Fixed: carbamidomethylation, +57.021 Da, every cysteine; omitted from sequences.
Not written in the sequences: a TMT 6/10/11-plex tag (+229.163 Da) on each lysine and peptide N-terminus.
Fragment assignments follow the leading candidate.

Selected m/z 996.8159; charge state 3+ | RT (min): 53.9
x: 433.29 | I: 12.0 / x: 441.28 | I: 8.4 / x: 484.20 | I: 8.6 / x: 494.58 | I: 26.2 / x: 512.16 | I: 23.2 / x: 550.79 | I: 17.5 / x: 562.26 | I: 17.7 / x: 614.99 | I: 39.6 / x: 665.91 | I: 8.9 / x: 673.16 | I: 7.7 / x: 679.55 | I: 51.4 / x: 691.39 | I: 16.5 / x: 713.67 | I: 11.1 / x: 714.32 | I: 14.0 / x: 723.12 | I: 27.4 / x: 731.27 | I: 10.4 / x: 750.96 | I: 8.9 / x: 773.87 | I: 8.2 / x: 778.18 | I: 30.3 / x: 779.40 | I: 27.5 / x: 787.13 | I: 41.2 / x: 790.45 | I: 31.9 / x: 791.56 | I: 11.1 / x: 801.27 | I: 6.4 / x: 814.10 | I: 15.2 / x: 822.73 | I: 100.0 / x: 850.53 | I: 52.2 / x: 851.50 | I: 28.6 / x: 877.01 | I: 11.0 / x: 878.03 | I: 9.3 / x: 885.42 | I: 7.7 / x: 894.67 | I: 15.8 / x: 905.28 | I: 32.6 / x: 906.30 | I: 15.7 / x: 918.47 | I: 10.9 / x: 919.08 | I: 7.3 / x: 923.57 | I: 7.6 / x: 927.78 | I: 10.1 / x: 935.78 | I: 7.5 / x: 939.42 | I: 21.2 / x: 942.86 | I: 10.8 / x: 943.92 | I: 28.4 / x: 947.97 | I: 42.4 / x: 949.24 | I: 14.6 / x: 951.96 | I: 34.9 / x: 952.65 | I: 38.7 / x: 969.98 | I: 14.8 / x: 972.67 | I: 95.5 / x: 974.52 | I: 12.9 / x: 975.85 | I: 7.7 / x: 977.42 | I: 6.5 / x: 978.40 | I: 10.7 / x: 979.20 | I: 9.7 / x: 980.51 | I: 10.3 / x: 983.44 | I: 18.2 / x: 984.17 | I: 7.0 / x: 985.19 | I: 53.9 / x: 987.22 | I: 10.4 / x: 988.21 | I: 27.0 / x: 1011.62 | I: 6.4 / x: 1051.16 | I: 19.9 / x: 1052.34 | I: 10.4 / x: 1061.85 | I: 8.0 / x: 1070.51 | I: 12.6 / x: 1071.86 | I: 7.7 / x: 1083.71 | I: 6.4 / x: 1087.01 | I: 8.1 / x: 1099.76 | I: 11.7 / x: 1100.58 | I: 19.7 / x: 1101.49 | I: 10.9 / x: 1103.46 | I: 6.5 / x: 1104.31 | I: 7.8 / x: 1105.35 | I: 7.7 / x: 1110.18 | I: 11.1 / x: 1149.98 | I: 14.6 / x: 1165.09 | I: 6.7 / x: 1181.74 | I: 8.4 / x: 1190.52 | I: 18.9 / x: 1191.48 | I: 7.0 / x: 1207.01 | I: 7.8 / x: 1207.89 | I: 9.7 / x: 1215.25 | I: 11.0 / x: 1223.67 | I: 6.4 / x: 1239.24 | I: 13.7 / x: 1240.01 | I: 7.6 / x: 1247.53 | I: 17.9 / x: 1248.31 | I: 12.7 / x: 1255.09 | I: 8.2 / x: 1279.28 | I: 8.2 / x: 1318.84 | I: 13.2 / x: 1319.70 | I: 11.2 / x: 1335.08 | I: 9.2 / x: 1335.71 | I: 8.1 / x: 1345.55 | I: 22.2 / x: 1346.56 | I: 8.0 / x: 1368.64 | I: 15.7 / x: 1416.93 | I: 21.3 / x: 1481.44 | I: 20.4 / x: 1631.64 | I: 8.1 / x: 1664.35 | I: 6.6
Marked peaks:
433.29	y2
562.26	y3
691.39	y4
790.45	y5
905.28	y6
1345.55	y10
1631.64	y13
1239.24	y21(2+)
441.28	b3
512.16	b4
850.53	b8
550.79	b10(2+)
614.99	b11(2+)
679.55	b12(2+)
723.12	b13(2+)
787.13	b14(2+)
822.73	b15(2+)
894.67	b17(2+)
951.96	b18(2+)
1149.98	b21(2+)
1103.46	y8-98
1247.53	y10-98
935.78	y15-18(2+)
778.18	b14-18(2+)
885.42	b17-18(2+)
1051.16	b20-98(2+)
1165.09	b22-98(2+)
1100.58	b10 or b21-98(2+)
1190.52	y9-98 or y20(2+)
791.56	y5 iso1
851.50	b8 iso1
906.30	y6 iso1
1346.56	y10 iso1
Best hit: GPGAPGLAHLQESQAGSDT(+79.97)DVEEGK (prob. 0.75); else GPGAPGLAHLQESQAGS(+79.97)DTDVEEGK (prob. 0.20)
Organism: Homo sapiens
Neutral mass: 2987.426 Da

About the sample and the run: Taxonomy: Homo sapiens. Sample conditions: strain: HEK293T; material: cells; extract: phosphopeptide enrichment (Fe-NTA); fraction: 5. The protein sample was treated with trypsin for digestion. Instrument: Orbitrap Fusion Lumos; fragmentation: CID. Fragment tolerance: 0.5 m/z.